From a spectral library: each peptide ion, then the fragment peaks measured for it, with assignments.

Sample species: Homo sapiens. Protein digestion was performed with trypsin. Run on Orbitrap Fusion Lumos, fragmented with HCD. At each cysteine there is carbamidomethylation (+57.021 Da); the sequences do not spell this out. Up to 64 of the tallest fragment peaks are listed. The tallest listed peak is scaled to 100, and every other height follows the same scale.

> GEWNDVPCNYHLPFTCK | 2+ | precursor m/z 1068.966
138.055	6	?
159.092	53	Imm-W
187.072	7	b2
187.087	4	?
204.087	4	?
230.077	9	int(ND)
241.118	6	?
258.091	6	int(PC)
262.086	5	int(TC)
284.103	10	?
298.119	4	?
301.130	16	int(WN)
307.144	22	y2
329.146	9	int(NDV)
346.176	4	int(PFT)
372.134	10	int(PCN)
373.152	9	b3
382.104	5	?
399.131	24	?
408.191	24	y3
416.157	39	int(WND)
470.203	8	?
487.194	5	b4
498.183	4	?
506.208	5	int(PFTC)
507.202	7	?
515.210	4	?
524.217	4	?
535.198	15	int(PCNY)
555.261	7	y4
557.200	4	?
567.184	5	?
584.209	6	b5-H2O
585.194	10	b5-NH3
602.221	19	b5
634.304	10	y5-H2O
638.258	6	?
644.262	19	?
652.313	100	y5
656.269	14	?
666.253	5	?
672.257	48	int(PCNYH)
673.250	7	?
684.263	9	b6-NH3
701.290	9	b6
718.827	20	y11++
747.388	4	y6-H2O
757.346	26	?
765.397	26	y6
768.315	7	?
785.341	84	int(PCNYHL)
884.406	5	?
902.456	13	y7
1029.462	5	?
1065.518	5	y8
1130.511	4	?
1179.565	5	y9
1339.596	5	y10
1372.539	4	b11
1418.635	5	y11-H2O
1419.627	8	y11-NH3
1436.646	74	y11
1485.625	5	b12
1535.715	5	y12
Assignment confidence: confident, 99%

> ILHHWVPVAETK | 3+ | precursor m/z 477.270
110.071	9	Imm-H
129.103	18	y1-H2O
130.065	8	?
130.087	7	y1-NH3
142.050	5	?
143.082	5	?
147.113	12	y1
159.092	14	Imm-W
169.134	12	?
171.077	11	?
186.124	7	?
197.129	8	?
199.181	8	a2
204.135	32	?
211.108	5	?
248.161	16	y2
251.151	5	b4++
268.130	6	?
268.165	6	int(PVA)
275.125	8	?
315.167	10	?
322.685	15	y6++
324.146	4	?
330.193	11	?
333.177	10	?
339.167	6	?
344.169	26	?
344.190	6	b5++
359.193	5	y3-H2O
364.235	9	b3
372.680	5	?
375.236	4	?
379.727	13	?
397.209	11	int(PVAE)
428.718	4	?
429.204	100	?
436.220	4	?
448.241	20	y4
461.205	4	int(HHW)
468.726	5	?
473.299	9	a4
501.294	14	b4
519.242	19	?
525.233	9	?
547.310	10	y5
574.290	4	int(LHHW)
590.280	13	?
594.291	4	?
622.285	20	?
644.363	50	y6
654.274	10	?
659.379	7	?
673.358	5	?
687.323	22	?
687.382	5	?
723.333	9	?
729.307	5	?
744.354	31	?
751.328	26	?
786.443	7	b6
808.349	8	?
826.360	9	?
839.392	7	?
857.402	99	?
Assignment confidence: confident, 99%